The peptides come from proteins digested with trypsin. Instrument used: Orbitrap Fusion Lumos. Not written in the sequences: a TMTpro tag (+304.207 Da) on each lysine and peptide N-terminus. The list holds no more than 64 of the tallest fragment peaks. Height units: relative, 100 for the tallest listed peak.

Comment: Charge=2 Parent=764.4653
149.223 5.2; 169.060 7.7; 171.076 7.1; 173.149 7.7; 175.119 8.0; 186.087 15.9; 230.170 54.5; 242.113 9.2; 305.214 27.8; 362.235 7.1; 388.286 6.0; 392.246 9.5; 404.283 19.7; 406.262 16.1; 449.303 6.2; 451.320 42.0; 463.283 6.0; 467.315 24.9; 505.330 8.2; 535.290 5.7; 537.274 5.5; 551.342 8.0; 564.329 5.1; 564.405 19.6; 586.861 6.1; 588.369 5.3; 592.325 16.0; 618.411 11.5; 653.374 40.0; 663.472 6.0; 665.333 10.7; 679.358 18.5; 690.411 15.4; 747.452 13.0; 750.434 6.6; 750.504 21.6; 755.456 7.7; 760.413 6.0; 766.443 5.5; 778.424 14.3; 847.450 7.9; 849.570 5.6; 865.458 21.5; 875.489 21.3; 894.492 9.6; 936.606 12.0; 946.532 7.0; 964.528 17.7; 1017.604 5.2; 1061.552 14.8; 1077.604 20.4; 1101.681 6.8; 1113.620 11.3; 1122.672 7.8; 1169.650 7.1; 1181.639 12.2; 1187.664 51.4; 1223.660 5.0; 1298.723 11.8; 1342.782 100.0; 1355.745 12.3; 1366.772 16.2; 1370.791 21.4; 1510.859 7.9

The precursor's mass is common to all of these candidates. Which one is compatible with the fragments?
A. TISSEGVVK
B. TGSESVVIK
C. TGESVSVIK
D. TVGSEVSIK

C: TGESVSVIK.

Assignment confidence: 99%
Assignments:
| m/z | ion |
|---|---|
| 451.320 | y1 |
| 305.214 | whole tag |
| 750.504 | y4 |
| 865.458 | b6 |
| 1077.604 | b8 |
| 564.405 | y2 |
| 679.358 | b4 |
| 964.528 | b7 |
| 406.262 | b1 |
| 592.325 | b3 |
| 778.424 | b5 |
| 936.606 | y6 |
| 847.450 | b6-H2O |
| 1122.672 | y8 |
| 755.456 | precursor-H2O++ |
| 750.434 | a5 |
| 663.472 | y3 |
| 760.413 | b5-H2O |
| 463.283 | b2 |
| 849.570 | y5 |
| 564.329 | a3 |